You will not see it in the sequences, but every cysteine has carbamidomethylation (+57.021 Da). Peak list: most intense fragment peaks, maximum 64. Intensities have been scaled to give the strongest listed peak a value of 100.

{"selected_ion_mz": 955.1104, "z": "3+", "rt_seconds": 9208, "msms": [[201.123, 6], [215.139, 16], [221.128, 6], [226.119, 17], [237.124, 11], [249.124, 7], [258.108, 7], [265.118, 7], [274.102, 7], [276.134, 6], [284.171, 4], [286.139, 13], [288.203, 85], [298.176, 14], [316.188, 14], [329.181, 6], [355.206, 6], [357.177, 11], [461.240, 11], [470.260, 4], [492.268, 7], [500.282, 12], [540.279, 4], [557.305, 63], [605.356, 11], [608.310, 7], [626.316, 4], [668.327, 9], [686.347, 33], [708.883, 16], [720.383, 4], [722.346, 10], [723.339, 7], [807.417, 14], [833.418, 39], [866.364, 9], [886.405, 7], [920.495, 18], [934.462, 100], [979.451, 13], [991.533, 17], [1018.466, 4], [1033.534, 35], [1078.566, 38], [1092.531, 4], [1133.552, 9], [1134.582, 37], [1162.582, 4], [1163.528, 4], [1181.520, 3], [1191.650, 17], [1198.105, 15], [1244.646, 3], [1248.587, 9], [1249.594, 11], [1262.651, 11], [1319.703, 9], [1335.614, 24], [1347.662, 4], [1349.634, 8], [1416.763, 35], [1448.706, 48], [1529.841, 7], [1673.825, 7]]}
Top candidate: TLTYFNYDYTGDFQTVTFEGPDIR
How sure: confident
Modified residues: none; Chemical formula: C132H183N29O43; Cleavages seen: 14 of 23; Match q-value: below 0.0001; Protein match: Collagen alpha-1(XIV) chain (Col14a1, Q80X19); Observed mass: 2862.309 Da; Order taken from the database: T1-L2, Y4-F5, N6-D8, T10-F13, P21-D22, I23-R24
Fragment annotation: int(TV) (201.123), b(2) (215.139), int(TF-CO) (221.128), int(TY-CO) (237.124), int(TF) (249.124), int(TY) (265.118), int(TGD) (274.102), int(FQ) (276.134), y(2) (288.203), b(3)-H2O (298.176), b(3) (316.188), int(QTV) (329.181), b(4)-H2O (461.240), y(4) (500.282), y(5)-NH3 (540.279), y(5) (557.305), b(5)-H2O (608.310), b(5) (626.316), y(6) (686.347), b(6)-H2O (722.346), b(6)-NH3 (723.339), y(7) (833.418), b(7)-NH3 (886.405), y(8) (934.462), b(8) (1018.466), y(9) (1033.534), y(10) (1134.582), b(9) (1181.520), y(11) (1262.651)

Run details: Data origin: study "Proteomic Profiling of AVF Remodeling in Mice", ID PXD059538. Organism of origin: Mus musculus. Sample details: material: inferior vena cava tissue; time: postoperative day 7. Digestion: trypsin. Instrument: Q Exactive HF.